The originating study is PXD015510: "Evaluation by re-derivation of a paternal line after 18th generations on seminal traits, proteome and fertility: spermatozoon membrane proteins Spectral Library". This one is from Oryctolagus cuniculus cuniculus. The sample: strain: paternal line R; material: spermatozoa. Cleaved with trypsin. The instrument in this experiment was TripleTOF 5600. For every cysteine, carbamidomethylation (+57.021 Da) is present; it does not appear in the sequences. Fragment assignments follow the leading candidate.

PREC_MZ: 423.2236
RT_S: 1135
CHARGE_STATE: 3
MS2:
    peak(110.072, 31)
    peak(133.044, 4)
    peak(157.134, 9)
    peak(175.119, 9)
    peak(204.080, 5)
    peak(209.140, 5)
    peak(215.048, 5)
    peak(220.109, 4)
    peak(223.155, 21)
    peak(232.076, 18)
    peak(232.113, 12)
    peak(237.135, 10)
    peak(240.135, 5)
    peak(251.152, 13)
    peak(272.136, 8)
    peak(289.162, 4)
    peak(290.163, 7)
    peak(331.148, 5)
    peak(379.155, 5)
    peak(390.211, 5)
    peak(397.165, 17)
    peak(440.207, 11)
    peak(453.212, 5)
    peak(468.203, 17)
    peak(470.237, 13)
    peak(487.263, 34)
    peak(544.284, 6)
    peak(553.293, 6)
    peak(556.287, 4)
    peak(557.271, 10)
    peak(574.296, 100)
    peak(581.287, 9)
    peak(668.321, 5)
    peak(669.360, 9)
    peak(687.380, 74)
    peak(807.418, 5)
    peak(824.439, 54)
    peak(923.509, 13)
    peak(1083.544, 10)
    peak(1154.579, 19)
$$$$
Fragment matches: 175.119: y1 +R, 289.162: y2 +N, 390.211: y3 +T, 487.263: y4 +P, 574.296: y5 +S, 687.380: y6 +I, 824.439: y7 +H, 923.509: y8 +V, 1083.544: y9 +C, 1154.579: y10 +A, 581.287: b5, 272.136: y2-NH3, 470.237: y4-NH3, 556.287: y5-H2O, 557.271: y5-NH3, 807.418: y7-NH3, 157.134: a2, 553.293: a5, 204.080: int AC-CO, 209.140: int VH-CO, 223.155: int HI-CO, 232.076: int AC, 237.135: int VH, 251.152: int HI, 397.165: int CVH, 468.203: int ACVH, 110.072: immonium H, 133.044: immonium C(cam)
Assignment: LACVHISPTNR (prob. 0.99)
Error: -1.0 ppm | Bond coverage: 10 of 10 | Protein's organism: Oryctolagus cuniculus | Observed mass: 1266.649 Da